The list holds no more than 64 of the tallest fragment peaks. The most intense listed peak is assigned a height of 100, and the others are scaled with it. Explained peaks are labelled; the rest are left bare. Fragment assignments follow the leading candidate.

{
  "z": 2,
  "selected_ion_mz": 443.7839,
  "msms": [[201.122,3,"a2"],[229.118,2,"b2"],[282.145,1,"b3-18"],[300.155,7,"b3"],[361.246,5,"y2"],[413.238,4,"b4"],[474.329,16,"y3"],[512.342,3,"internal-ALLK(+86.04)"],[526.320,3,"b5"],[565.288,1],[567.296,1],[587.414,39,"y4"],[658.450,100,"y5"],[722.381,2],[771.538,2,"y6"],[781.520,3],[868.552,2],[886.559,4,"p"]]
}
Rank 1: DLALLK(+86.04)K (favoured) / DLALLKK(+86.04) (outside chance)
Taxon: Mus musculus

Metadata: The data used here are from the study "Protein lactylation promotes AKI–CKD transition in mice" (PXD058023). Sample origin: Mus musculus. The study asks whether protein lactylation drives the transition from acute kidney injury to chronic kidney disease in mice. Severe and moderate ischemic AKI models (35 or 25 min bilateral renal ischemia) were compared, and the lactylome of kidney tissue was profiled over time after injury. Conditions of this sample: material: kidney. Enzyme used for proteolysis: trypsin. MS/MS acquired on timsTOF Pro. Charge deconvolution was applied to those fragments whose charge was readable.